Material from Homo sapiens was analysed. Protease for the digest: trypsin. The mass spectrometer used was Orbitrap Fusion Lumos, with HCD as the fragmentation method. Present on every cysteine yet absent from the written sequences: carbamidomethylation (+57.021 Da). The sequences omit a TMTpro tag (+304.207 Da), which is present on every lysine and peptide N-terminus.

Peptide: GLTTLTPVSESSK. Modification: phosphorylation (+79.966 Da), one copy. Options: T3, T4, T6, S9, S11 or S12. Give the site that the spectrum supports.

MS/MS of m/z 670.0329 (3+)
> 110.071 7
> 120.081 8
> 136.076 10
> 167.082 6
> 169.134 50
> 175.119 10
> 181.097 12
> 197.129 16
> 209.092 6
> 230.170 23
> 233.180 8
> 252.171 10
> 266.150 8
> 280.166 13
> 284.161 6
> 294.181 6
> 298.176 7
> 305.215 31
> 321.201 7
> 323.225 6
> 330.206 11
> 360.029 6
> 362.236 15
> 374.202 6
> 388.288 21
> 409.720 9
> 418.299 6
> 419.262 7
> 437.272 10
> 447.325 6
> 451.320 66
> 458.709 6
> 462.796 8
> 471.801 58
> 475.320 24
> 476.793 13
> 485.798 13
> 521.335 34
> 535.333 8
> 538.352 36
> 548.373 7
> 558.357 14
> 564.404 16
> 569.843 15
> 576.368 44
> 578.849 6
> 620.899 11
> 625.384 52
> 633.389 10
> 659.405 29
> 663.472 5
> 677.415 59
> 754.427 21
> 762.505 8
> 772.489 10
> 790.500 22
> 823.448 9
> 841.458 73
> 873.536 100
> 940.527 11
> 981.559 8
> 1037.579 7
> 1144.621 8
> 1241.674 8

It sits on T6: GLTTLT(ph)PVSESSK. The ions b4 at 677.415 and b5 at 790.500 fit T6 and not T4. The evidence from b3 at 576.368, b4 at 677.415 and b5 at 790.500 fits T6 and not T3. T6 accounts for y5 at 841.458, y6 at 940.527 and y7 at 1037.579, which S9 cannot do.

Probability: 0.99
Peak annotations:
b6-H3PO4 873.536
y5 841.458
y1 451.320
b4 677.415
y3 625.384
int. PV-CO 169.134
b3 576.368
y2 538.352
cleaved tag 305.215
b4-H2O 659.405
b2 475.320
b5 790.500
y4 754.427
int. PV 197.129
b1 362.236
b3-H2O 558.357
y6 940.527
b5-H2O 772.489
y5-H2O 823.448
a5 762.505
int. PVS-H2O 266.150
a3 548.373
y7 1037.579
int. PVS 284.161
a2 447.325